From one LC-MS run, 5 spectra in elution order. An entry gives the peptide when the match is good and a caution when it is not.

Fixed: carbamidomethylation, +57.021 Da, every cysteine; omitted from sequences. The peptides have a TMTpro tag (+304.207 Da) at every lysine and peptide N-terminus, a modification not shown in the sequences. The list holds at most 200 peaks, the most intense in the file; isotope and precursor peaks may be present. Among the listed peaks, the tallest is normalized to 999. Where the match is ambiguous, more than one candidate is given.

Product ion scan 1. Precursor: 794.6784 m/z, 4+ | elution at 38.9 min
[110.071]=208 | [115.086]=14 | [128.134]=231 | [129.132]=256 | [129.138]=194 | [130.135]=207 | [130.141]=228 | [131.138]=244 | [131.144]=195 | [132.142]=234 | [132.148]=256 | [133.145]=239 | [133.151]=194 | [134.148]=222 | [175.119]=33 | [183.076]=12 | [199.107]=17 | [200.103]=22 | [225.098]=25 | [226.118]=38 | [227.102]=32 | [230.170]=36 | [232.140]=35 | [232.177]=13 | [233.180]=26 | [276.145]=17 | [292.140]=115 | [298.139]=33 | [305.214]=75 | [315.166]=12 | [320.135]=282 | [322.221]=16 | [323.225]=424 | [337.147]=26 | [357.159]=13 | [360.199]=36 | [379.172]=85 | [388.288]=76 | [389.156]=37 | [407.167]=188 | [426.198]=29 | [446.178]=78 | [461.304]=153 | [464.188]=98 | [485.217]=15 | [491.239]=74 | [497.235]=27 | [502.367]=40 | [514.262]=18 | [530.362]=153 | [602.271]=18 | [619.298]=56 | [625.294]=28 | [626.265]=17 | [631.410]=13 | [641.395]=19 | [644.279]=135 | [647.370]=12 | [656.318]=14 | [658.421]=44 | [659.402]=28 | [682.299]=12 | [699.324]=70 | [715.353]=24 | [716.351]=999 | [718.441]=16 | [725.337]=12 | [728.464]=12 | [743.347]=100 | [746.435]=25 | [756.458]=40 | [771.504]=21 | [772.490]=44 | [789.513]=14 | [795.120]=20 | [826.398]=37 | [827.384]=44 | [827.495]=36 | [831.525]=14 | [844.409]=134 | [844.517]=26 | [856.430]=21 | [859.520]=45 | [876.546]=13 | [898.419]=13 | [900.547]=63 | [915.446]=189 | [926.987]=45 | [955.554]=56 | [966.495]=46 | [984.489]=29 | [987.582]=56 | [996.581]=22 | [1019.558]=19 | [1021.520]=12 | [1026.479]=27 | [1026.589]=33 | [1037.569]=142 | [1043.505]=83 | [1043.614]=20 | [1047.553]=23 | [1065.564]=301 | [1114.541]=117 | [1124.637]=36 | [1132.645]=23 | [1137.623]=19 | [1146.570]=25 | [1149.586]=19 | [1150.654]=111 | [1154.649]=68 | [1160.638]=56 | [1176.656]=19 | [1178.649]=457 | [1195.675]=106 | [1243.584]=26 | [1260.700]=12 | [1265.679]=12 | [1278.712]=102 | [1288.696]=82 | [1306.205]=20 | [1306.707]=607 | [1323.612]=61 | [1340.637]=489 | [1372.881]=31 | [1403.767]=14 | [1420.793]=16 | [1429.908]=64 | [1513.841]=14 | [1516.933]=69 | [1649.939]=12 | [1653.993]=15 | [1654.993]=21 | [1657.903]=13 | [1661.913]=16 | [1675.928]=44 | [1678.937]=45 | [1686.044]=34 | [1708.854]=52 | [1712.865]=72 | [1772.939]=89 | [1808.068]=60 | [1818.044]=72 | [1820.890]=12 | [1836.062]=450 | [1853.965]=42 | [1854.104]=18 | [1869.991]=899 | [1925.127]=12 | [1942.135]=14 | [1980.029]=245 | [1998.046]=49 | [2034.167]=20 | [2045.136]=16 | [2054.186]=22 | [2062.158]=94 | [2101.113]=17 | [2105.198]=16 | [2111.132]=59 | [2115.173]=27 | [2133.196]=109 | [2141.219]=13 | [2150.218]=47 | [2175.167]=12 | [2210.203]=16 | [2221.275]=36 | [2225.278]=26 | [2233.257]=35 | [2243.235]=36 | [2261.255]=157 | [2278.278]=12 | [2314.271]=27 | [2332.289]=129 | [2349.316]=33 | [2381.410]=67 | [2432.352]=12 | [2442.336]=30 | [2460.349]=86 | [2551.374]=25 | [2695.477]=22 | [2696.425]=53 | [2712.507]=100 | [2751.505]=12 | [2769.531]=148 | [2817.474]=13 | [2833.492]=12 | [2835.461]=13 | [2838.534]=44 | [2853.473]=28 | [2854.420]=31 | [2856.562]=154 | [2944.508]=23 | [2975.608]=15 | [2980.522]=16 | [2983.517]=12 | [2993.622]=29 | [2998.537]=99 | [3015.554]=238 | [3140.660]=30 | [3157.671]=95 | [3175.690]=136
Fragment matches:
716.35  y6
1869.99  y14
1306.71  b10
1340.64  y12
1178.65  b9
1836.06  b12
1065.56  b8
132.15  reporter ion
129.13  reporter ion
1980.03  y15-H2O
131.14  reporter ion
133.15  reporter ion
132.14  reporter ion
128.13  reporter ion
130.14  reporter ion
134.15  reporter ion
110.07  immonium H
130.14  reporter ion
131.14  reporter ion
133.15  reporter ion
129.14  reporter ion
915.45  y8
2261.26  b16
530.36  internal-PK
1037.57  a8
3175.69  precursor
844.41  y7
2332.29  b17
1114.54  y10
1150.65  a9
2133.20  b15
1278.71  a10
2062.16  b14
1772.94  y13
2460.35  b18
379.17  internal-HSGP
1043.51  y9
1288.70  b10-H2O
305.21  whole tag
491.24  y4
1818.04  b12-H2O
699.32  y6-NH3
1323.61  y12-NH3
1808.07  a12
2111.13  y16
1160.64  b9-H2O
955.55  internal-PKPEAQ
619.30  y5
1998.05  y15
966.50  b7
926.99  y14-NH3++
658.42  internal-QPK
827.38  y7-NH3
756.46  internal-PKPE
502.37  internal-PK-CO
226.12  internal-QP
2243.24  b16-H2O
360.20  y3
827.50  internal-PKPEA
232.14  y2
2233.26  a16
298.14  internal-PEA
175.12  y1
227.10  internal-PE
2442.34  b18-H2O
426.20  internal-PEAQ
659.40  internal-KPE
625.29  internal-PEAQAQ
2115.17  b15-H2O
1026.48  y9-NH3
2314.27  b17-H2O
497.24  internal-PEAQA
1243.58  y11
225.10  internal-HS
1047.55  b8-H2O
200.10  internal-AQ
771.50  internal-LQPK
2034.17  a14
641.40  internal-KPE-H2O
602.27  y5-NH3
199.11  internal-PT
2045.14  b14-NH3
2210.20  y17
2105.20  a15
485.22  internal-QPQM
1403.77  b11
898.42  y8-NH3
357.16  internal-PQM
2432.35  a18
Possible peptides: {"Q(-nh3)AHSGPTVLQPKPEAQAQPQMQGR": "65%"}

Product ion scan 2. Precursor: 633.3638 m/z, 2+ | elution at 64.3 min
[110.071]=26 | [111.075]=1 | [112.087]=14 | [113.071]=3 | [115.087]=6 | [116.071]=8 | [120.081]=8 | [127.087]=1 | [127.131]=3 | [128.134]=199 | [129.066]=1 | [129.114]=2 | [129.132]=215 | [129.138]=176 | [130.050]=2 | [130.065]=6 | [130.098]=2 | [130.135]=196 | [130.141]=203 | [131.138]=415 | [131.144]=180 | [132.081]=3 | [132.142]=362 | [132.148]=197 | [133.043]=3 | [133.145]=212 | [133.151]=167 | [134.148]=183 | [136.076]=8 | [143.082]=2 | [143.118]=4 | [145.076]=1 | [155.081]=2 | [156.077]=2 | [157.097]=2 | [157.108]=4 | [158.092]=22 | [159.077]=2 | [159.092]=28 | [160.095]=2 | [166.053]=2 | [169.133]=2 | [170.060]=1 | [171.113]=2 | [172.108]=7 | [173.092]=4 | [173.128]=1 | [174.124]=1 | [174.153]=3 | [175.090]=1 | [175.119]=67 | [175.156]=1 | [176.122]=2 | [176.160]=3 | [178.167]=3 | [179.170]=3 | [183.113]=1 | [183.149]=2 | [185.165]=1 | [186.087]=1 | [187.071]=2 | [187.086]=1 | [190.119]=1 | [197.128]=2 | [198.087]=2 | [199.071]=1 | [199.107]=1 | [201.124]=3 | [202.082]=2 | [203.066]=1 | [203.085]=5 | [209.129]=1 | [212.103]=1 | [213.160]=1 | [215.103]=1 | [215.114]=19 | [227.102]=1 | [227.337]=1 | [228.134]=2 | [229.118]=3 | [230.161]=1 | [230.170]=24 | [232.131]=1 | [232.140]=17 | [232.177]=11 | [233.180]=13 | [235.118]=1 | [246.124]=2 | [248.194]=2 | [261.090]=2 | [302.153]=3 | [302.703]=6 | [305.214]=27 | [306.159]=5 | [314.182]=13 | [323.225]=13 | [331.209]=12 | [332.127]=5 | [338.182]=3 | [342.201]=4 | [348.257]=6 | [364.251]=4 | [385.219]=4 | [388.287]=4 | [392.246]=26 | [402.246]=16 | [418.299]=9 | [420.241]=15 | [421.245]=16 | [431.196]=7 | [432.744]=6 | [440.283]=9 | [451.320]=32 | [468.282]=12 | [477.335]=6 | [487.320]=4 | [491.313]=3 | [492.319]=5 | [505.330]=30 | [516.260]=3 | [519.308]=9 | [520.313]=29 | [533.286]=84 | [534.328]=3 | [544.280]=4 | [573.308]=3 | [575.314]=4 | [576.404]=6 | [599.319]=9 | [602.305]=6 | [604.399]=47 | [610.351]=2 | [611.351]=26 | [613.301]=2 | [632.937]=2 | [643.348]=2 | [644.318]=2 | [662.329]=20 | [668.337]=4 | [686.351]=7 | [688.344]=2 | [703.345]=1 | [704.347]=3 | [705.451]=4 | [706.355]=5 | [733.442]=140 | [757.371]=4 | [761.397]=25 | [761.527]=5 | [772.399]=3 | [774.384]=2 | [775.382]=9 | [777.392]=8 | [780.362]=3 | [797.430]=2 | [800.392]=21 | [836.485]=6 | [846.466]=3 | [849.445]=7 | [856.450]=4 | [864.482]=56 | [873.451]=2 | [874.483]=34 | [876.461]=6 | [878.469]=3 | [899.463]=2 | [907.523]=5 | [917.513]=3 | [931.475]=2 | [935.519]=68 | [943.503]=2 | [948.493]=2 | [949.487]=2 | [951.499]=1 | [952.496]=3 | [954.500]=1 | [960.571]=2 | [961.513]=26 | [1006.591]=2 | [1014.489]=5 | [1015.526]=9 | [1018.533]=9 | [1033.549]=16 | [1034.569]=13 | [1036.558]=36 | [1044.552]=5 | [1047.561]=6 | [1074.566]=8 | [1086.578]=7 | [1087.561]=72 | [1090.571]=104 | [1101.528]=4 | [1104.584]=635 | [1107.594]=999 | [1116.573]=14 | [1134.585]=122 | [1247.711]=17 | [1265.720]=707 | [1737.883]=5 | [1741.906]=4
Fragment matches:
1265.72  precursor
131.14  reporter ion
132.14  reporter ion
129.13  reporter ion
133.15  reporter ion
130.14  reporter ion
128.13  reporter ion
132.15  reporter ion
130.14  reporter ion
134.15  reporter ion
131.14  reporter ion
129.14  reporter ion
133.15  reporter ion
733.44  b4
533.29  y5
935.52  b6
175.12  y1
864.48  b5
604.40  b3
874.48  y8
505.33  b2
305.21  whole tag
392.25  b1
761.40  y7
158.09  y1-NH3
662.33  y6
215.11  y2-NH3
232.14  y2
402.25  y4
112.09  immonium R-NH3
314.18  y3-NH3
331.21  y3
836.49  a5
477.34  a2
576.40  a3
907.52  a6
364.25  a1
705.45  a4
157.11  y1-H2O
385.22  y4-NH3
487.32  b2-H2O
516.26  y5-NH3
917.51  b6-H2O
127.13  reporter ion
846.47  b5-H2O
644.32  y6-H2O
176.12  y1 13C
129.11  immonium R
Possible peptides: {"SLVEMAVGR": "99%"}
Organism: Rattus norvegicus

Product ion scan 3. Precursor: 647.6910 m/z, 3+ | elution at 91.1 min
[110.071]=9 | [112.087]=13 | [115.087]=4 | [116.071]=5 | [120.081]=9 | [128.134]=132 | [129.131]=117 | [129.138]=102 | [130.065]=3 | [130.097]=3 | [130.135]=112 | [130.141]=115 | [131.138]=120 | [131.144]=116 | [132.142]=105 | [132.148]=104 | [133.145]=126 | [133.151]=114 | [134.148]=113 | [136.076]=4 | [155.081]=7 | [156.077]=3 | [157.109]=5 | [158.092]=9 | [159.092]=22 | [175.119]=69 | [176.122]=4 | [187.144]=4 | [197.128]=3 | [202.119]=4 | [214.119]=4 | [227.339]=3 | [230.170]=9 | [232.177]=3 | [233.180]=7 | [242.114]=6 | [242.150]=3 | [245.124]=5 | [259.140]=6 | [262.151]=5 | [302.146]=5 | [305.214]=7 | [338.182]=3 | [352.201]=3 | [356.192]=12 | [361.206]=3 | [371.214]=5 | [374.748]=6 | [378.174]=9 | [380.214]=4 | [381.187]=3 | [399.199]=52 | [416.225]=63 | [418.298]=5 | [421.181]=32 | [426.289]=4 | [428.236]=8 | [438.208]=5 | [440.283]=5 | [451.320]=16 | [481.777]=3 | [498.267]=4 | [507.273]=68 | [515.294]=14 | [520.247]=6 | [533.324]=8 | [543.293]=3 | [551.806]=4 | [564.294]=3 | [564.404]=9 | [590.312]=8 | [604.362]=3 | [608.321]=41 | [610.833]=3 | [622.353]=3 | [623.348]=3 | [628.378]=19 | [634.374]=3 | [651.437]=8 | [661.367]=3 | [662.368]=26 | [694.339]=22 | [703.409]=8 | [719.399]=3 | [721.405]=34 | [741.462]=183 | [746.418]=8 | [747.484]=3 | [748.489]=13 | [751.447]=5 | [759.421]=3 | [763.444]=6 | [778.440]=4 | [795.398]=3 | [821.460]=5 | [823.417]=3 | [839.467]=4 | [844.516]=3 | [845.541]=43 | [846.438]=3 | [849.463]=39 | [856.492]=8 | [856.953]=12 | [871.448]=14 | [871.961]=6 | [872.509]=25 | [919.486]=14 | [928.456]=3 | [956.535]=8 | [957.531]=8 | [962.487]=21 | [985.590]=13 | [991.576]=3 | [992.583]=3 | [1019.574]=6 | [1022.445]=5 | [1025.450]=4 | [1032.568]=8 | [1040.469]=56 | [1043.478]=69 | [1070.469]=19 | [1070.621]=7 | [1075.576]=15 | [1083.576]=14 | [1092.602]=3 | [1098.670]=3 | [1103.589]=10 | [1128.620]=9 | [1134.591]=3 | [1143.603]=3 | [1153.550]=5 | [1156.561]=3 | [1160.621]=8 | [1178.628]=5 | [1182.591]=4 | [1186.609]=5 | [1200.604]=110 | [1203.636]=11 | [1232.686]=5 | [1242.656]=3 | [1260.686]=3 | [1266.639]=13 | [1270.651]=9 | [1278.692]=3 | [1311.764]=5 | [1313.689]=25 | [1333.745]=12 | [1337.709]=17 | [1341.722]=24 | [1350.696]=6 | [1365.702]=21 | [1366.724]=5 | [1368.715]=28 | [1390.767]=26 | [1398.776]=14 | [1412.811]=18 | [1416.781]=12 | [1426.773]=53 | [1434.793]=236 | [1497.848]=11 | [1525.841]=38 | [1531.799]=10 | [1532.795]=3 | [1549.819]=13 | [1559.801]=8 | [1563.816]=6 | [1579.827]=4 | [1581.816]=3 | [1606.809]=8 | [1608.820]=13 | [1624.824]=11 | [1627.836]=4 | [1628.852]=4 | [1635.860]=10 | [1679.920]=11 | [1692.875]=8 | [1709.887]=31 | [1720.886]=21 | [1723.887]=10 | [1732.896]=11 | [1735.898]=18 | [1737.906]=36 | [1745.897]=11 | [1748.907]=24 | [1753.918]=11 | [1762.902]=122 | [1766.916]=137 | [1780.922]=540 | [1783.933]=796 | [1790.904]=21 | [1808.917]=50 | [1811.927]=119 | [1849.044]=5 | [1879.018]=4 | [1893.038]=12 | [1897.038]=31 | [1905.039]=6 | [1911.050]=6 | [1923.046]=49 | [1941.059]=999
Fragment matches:
1941.06  precursor
1434.79  y13
741.46  y7
128.13  reporter ion
133.15  reporter ion
131.14  reporter ion
129.13  reporter ion
131.14  reporter ion
130.14  reporter ion
133.15  reporter ion
134.15  reporter ion
130.14  reporter ion
1200.60  b8
132.14  reporter ion
132.15  reporter ion
129.14  reporter ion
175.12  y1
507.27  b2
416.23  y4
1426.77  b10
399.20  y4-NH3
608.32  b3
849.46  b5
1525.84  b11
721.41  b4
1313.69  b9
962.49  y9-NH3
628.38  y6
1075.58  y10-NH3
515.29  y5
1398.78  a10
112.09  immonium R-NH3
1549.82  y14
1333.75  y12
1416.78  y13-H2O
1203.64  y11-NH3
1497.85  a11
1679.92  b13
1531.80  y14-H2O
158.09  y1-NH3
590.31  b3-H2O
305.21  whole tag
242.11  internal-PGS
302.15  y3-NH3
262.15  y2
245.12  y2-NH3
157.11  y1-H2O
1182.59  b8-H2O
498.27  y5-NH3
176.12  y1 13C
1532.80  y14-H2O 13C
610.83  y11++
1092.60  y10
Possible peptides: {"SDTLQITDLLVPGSR plus a sodium ion in place of a proton (+21.982 Da), site not determined": "90%"}
Organism: Rattus norvegicus

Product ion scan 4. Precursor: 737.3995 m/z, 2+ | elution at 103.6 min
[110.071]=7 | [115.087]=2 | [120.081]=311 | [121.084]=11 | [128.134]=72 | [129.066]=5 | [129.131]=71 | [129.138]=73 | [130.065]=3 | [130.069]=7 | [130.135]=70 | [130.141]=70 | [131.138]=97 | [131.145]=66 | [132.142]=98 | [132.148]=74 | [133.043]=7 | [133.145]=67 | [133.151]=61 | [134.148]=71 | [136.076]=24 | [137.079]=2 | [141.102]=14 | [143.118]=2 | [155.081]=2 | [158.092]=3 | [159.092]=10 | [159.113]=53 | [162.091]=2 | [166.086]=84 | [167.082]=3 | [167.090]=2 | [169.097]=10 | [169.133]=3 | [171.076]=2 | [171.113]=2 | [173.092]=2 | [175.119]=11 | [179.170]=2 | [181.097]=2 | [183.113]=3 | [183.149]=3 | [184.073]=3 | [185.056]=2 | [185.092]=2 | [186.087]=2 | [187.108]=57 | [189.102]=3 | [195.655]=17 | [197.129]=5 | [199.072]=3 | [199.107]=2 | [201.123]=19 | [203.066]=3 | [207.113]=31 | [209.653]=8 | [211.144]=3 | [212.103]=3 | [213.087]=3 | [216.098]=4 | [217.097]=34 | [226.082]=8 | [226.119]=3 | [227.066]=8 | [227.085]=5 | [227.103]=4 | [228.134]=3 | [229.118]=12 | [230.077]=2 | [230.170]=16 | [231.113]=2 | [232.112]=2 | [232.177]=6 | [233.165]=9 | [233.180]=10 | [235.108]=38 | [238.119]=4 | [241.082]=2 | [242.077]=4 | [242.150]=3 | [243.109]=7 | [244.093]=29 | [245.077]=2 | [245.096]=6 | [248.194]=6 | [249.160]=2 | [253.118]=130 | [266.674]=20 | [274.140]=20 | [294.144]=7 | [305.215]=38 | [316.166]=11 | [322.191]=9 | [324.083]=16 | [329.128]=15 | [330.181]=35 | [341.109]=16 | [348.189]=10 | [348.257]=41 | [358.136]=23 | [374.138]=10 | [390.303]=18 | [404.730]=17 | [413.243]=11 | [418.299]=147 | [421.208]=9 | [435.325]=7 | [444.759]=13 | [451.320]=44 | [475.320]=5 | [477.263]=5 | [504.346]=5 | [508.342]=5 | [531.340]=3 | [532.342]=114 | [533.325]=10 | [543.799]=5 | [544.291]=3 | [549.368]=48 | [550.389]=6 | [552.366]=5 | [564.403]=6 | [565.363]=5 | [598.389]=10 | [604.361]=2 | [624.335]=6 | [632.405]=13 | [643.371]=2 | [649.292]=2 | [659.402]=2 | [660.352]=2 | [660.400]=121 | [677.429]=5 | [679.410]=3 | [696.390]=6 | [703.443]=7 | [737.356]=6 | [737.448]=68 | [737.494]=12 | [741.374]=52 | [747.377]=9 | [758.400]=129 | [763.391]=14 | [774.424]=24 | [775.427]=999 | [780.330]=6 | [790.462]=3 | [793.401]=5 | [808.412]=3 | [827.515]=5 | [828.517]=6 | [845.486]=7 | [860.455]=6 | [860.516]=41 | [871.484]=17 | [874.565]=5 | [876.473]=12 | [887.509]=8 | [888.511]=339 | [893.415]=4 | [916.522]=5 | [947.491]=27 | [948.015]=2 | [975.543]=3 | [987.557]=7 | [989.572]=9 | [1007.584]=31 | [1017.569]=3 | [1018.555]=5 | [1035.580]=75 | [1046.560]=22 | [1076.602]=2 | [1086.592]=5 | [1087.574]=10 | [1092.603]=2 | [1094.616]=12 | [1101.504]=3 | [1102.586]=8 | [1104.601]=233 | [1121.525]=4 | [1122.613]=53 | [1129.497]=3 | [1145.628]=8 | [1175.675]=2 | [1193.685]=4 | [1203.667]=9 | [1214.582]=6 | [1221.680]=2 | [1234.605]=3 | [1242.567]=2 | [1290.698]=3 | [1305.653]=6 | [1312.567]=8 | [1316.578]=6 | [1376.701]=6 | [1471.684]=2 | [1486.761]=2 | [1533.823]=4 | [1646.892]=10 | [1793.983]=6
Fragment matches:
775.43  b4
888.51  b5
120.08  immonium F
1104.60  b7-H2O
418.30  b1
253.12  y2
758.40  b4-NH3
660.40  b3
532.34  b2
132.14  reporter ion
131.14  reporter ion
166.09  y1
1035.58  b6
132.15  reporter ion
129.14  reporter ion
128.13  reporter ion
134.15  reporter ion
129.13  reporter ion
130.14  reporter ion
130.14  reporter ion
133.15  reporter ion
131.15  reporter ion
133.15  reporter ion
187.11  internal-SV
1122.61  b7
159.11  internal-SV-CO
860.52  a5
235.11  y2-H2O
305.22  whole tag
330.18  internal-LFS-H2O
1007.58  a6
244.09  internal-QD
358.14  internal-NQD
274.14  internal-SVS
201.12  internal-DL-CO
390.30  a1
871.48  b5-NH3
632.41  a3
1094.62  a7
229.12  internal-DL
121.08  immonium F 13C
348.19  internal-LFS
169.10  internal-SV-H2O
421.21  y4-H2O
1203.67  b8-H2O
243.11  internal-NQ
245.10  internal-QD 13C
1018.56  b6-NH3
504.35  a2
216.10  internal-QD-CO
1193.69  a8
1290.70  b9-H2O
1017.57  b6-H2O
643.37  b3-NH3
1221.68  b8
167.09  y1 13C
Possible peptides: {"LNQDLFSVSF": "99%"}
Organism: Rattus norvegicus

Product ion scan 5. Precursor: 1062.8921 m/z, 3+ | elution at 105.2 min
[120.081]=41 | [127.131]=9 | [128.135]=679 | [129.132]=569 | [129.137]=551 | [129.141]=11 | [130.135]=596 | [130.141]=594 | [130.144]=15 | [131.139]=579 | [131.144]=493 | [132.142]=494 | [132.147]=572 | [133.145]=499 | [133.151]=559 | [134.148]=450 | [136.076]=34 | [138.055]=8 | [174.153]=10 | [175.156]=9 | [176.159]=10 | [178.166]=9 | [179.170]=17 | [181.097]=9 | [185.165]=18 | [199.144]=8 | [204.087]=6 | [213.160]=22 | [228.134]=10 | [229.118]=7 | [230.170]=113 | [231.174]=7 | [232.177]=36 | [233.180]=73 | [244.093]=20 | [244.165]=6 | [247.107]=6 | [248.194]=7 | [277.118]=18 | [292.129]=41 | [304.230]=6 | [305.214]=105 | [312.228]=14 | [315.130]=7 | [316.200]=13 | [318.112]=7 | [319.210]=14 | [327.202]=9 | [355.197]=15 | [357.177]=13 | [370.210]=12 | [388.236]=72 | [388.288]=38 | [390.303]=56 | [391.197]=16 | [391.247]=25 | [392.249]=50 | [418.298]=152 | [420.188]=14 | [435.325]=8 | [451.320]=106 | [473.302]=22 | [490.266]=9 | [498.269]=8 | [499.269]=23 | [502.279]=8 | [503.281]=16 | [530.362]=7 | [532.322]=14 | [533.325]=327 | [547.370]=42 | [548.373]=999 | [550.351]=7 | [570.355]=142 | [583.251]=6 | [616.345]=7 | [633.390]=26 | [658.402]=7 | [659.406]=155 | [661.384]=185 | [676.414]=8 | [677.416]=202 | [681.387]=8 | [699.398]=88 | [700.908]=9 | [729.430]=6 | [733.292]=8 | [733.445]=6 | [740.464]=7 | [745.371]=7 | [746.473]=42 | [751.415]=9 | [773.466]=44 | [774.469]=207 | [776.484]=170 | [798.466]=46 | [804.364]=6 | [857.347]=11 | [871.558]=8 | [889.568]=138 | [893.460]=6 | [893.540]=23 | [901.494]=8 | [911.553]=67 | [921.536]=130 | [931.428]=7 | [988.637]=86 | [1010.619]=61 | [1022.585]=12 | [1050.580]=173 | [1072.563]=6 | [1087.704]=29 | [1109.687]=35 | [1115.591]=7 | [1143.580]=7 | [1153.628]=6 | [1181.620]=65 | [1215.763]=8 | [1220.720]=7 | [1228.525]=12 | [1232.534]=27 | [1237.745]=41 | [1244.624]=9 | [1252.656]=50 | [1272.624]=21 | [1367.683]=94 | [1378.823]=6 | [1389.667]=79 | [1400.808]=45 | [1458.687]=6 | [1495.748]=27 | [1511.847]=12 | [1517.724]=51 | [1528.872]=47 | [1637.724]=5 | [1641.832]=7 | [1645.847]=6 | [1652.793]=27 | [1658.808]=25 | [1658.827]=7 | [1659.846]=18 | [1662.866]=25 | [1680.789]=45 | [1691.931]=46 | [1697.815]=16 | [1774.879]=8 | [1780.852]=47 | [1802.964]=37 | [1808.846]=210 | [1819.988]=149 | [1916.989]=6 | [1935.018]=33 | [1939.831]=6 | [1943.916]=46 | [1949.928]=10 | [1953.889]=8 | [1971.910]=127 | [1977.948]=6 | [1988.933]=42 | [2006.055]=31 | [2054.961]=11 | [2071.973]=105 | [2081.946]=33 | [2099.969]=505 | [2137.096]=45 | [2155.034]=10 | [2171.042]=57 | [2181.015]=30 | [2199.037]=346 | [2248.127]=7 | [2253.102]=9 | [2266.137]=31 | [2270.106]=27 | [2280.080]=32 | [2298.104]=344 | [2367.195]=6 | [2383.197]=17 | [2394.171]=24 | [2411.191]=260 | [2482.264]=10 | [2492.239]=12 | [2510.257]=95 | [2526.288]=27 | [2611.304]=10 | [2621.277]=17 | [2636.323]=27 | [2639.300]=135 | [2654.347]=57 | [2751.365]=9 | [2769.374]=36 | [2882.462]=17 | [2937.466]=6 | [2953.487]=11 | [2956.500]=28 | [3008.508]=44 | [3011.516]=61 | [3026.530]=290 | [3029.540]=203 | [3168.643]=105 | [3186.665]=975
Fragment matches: no ion series assigned
Possible peptides: none found

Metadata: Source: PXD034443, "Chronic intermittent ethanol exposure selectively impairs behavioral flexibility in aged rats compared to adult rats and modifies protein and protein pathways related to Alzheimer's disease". Source organism: Rattus norvegicus. Recorded for this sample: material: hippocampus; time: aged (70 weeks old at start); tmt mix: ethanol gavage and water gavage rats; fraction: 8. The peptides come from proteins digested with trypsin. The mass spectrometer used for acquisition was Q Exactive HF.